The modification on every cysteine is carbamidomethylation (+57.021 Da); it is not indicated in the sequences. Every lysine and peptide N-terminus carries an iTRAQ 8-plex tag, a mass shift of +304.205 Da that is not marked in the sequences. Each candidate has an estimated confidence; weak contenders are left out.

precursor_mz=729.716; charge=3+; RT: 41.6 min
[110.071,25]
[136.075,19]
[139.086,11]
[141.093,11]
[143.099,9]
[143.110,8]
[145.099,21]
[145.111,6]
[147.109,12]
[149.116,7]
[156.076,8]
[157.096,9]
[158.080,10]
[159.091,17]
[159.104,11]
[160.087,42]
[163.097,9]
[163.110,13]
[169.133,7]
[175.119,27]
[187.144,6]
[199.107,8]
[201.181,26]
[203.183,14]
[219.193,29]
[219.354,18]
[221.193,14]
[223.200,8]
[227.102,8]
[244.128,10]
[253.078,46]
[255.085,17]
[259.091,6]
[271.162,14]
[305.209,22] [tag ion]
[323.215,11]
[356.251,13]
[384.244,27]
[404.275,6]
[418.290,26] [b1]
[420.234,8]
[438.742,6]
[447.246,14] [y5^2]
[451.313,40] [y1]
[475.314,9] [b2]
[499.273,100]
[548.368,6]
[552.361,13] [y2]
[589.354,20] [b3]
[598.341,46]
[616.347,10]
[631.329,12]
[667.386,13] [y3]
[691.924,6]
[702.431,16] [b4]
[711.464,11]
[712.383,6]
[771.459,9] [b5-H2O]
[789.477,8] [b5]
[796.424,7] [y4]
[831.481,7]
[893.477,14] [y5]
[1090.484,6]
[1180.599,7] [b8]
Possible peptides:
  LGNISFEDNPEDTK, 0.99
Modified residues: only the fixed ones | Calculated mass: 2186.1317 Da | Share of listed intensity explained: 22% | From protein: Myosin heavy chain 95F (C7M84_004924, A0A3R7N3Q3) | Termini: one end was not made by the enzyme | Stretches of unproven order: F6-D8

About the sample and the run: This one is from Penaeus vannamei. Sample conditions: material: hepatopancreas; treatment: white spot syndrome virus infection; time: 12 h post infection. Protease used: trypsin. Spectrometer: Q Exactive HF.